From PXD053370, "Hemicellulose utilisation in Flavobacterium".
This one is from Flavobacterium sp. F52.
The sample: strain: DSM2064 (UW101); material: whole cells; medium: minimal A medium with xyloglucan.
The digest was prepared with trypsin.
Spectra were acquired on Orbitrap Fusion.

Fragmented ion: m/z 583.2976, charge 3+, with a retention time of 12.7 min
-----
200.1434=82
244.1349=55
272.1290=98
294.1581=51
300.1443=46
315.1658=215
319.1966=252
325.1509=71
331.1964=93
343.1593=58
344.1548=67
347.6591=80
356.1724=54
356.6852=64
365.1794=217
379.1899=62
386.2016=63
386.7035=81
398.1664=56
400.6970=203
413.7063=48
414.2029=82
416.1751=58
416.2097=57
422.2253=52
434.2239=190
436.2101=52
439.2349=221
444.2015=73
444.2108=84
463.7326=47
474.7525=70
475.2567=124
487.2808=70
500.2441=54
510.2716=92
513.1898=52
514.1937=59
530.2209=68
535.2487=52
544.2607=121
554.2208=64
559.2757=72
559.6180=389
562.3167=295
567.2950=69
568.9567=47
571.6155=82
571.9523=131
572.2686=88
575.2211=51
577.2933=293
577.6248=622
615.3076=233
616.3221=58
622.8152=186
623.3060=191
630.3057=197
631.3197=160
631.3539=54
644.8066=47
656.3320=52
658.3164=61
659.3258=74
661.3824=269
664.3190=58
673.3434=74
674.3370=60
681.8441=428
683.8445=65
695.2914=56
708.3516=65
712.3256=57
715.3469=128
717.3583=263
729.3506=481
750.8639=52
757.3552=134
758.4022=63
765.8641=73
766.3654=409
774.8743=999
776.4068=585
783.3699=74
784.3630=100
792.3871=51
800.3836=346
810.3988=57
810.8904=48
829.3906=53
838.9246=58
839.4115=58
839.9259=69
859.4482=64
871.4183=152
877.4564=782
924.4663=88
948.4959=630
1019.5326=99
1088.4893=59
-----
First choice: AKDATQNAATDVKDATK, 99%
Modified residues: none
Calculated monoisotopic mass: 1746.8748 Da
Precursor mass error: -2.2 ppm
Bonds covered: 15 of 16
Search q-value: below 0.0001
Neutral mass: 1746.871 Da
Order taken from the database: T16-K17
Interpreted peaks: 315.1658 b(3), 319.1966 y(3), 331.1964 y(6)^2, 344.1548 int(TQN), 356.1724 b(7)-18^2, 365.1794 b(7)^2, 386.2016 b(4), 400.6970 b(8)^2, 416.1751 int(DATQ), 416.2097 y(4)-18, 434.2239 y(4), 436.2101 b(9)^2, 439.2349 y(8)^2, 474.7525 y(9)^2, 510.2716 y(10)^2, 535.2487 b(11)-18^2, 559.6180 y(16)^3, 562.3167 y(5), 567.2950 y(11)^2, 577.2933 precursor-18^3, 577.6248 precursor-17^3, 615.3076 b(6), 622.8152 y(12)-17^2, 631.3197 y(12)^2, 661.3824 y(6), 681.8441 y(13)^2, 708.3516 y(14)-18^2, 712.3256 b(7)-17, 715.3469 b(14)^2, 717.3583 y(14)^2, 729.3506 b(7), 750.8639 b(15)^2, 758.4022 y(7)-18, 765.8641 y(15)-18^2, 766.3654 y(15)-17^2, 774.8743 y(15)^2, 776.4068 y(7), 783.3699 b(8)-17, 792.3871 b(16)-18^2, 800.3836 b(8), 838.9246 y(16)^2, 859.4482 y(8)-18, 871.4183 b(9), 877.4564 y(8), 948.4959 y(9), 1019.5326 y(10)